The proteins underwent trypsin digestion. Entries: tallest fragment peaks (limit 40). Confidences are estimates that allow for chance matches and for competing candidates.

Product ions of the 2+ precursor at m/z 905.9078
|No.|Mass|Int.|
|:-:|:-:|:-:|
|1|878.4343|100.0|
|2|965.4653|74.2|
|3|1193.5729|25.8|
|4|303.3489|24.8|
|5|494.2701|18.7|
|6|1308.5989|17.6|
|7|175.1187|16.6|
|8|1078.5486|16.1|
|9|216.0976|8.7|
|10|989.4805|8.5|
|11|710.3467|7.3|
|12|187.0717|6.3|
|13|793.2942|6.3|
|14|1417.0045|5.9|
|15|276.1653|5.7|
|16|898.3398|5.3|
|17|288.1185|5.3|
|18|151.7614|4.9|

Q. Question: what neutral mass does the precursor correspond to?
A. 1809.801 Da, calculated as (m/z − 1.00728) × 2.

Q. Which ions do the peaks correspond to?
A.
y1 +R 175.1187
y2 +T 276.1653
y4 +AF 494.2701
y6 +SE 710.3467
y8 +PA 878.4343
y9 +S 965.4653
y10 +L 1078.5486
y11 +D 1193.5729
y12 +D 1308.5989
b2 +GE 187.0717
b3 +T 288.1185
int TN 216.0976

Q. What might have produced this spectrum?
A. GETNTDDLSPASEAFTR (almost certain)